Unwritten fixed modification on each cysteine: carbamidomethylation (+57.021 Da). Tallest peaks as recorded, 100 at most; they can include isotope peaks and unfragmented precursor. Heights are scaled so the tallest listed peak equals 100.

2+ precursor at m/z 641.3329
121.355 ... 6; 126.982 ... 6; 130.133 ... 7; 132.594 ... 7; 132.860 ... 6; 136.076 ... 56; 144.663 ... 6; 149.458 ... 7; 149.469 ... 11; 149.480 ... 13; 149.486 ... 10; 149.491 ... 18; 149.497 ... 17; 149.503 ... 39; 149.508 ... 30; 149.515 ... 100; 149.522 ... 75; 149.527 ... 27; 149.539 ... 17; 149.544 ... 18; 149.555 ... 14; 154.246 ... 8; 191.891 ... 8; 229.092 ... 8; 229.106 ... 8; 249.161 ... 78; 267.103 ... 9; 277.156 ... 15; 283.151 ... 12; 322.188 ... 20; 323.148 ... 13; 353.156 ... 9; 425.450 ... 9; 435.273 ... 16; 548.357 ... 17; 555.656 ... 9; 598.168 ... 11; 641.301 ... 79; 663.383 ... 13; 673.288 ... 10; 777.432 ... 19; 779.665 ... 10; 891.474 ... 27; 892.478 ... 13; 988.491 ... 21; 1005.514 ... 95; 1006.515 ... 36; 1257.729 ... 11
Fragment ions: 322.188: y2 +FR; 435.273: y3 +I; 548.357: y4 +I; 663.383: y5 +D; 777.432: y6 +N; 891.474: y7 +N; 1005.514: y8 +N; 277.156: b2 +YI; 988.491: y8-NH3; 249.161: a2; 229.092: int NN; 136.076: Y immonium; 892.478: y7 isotope; 1006.515: y8 isotope
Peptide: YINNNDIIFR (confidence 0.99)
Elemental formula: C58H88N16O17 | Error: -0.1 ppm | Backbone bonds with an ion: 7 of 9 | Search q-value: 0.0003 | Protein: Spindle pole body protein, putative (PBANKA_0402100, A0A509ADS7)

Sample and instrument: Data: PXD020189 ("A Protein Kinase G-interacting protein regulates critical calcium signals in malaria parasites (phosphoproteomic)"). The analysed material came from Plasmodium berghei ANKA. Proteins separated by SDS-PAGE, 180-220 kDa band excised, in-gel trypsin digestion, TiO2 then Fe-NTA phosphopeptide enrichment; nanoLC C18 90 min gradient, Orbitrap Fusion Lumos DDA with HCD. Sample conditions: strain: ANKA. Proteins were digested with trypsin. Run on Orbitrap Fusion Lumos.